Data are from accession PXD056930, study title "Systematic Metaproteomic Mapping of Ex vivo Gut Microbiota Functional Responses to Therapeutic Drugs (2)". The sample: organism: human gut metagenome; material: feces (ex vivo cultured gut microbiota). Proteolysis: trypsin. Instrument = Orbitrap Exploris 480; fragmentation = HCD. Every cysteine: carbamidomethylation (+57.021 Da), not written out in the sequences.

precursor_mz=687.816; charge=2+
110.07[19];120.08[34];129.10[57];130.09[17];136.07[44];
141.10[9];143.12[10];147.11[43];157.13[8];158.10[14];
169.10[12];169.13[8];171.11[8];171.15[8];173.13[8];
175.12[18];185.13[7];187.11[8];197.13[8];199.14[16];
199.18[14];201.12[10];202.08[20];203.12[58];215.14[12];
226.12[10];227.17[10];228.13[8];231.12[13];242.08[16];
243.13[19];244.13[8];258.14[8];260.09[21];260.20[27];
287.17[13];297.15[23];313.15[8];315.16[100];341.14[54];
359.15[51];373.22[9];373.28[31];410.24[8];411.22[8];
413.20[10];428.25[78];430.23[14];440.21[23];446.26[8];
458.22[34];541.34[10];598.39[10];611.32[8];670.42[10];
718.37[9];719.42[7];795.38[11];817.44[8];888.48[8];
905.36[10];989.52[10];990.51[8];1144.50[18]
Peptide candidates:
- MVDSFYEEVQK	probable
Elemental formula: C61H91N13O21S | Calculated mass: 1373.6173 Da | Bonds covered: 3 of 10 | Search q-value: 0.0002 | Order not shown by the fragments: M1-V2, D3-F5, Y6-Q10
Ions assigned: 120.08 is immonium F; 129.10 is y1-H2O; 130.09 is y1-NH3; 136.07 is immonium Y; 147.11 is y1; 203.12 is a2; 231.12 is b2; 258.14 is y2-NH3; 795.38 is y6; 1144.50 is y9